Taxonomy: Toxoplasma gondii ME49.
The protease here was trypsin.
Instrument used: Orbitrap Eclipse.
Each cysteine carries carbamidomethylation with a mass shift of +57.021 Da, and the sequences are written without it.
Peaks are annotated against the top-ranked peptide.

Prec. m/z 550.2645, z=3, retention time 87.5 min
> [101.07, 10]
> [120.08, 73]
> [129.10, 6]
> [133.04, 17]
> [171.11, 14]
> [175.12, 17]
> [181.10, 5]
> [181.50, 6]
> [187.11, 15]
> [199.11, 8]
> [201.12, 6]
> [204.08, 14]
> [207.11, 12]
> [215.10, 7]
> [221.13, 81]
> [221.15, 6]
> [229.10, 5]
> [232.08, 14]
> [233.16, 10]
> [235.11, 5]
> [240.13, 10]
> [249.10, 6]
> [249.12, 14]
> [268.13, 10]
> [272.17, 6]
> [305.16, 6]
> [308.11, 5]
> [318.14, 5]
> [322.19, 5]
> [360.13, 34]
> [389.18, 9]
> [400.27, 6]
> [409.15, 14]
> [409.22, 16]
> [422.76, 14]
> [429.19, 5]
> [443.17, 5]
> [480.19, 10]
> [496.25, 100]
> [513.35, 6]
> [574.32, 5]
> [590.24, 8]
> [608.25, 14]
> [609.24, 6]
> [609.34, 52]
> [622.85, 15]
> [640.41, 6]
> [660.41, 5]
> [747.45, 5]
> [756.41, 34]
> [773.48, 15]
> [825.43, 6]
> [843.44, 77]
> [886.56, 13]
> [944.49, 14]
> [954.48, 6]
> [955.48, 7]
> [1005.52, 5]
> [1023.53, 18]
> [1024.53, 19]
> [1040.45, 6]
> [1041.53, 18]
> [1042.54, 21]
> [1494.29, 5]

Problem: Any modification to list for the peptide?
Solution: No reportable modification.

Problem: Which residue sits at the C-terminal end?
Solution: Arginine [R].

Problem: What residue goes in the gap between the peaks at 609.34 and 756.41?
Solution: With a residue mass of 147.07, phenylalanine (F) matches the gap of 147.07.

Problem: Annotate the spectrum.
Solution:
101.07: immonium Q
120.08: immonium F
133.04: immonium C(cam)
171.11: internal PT-CO
175.12: y1
181.10: internal PT-H2O
199.11: internal PT
201.12: internal LS
204.08: internal CA-CO
207.11: internal SF-CO
221.13: a2
232.08: internal CA
235.11: internal SF
249.12: b2
305.16: y2-NH3
308.11: internal FC
322.19: y2
360.13: internal CAQ
409.15: b3
409.22: y3
480.19: b4
496.25: y4
590.24: b5-H2O
608.25: b5
609.34: y5
756.41: y6
825.43: y7-H2O
843.44: y7
944.49: y8
1023.53: y9-H2O
1024.53: y9-H2O iso1
1040.45: b9
1041.53: y9
1042.54: y9 iso1

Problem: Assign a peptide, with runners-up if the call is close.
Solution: TFCAQPTSFLSSFR
Conf.: 99%
Next best: none in contention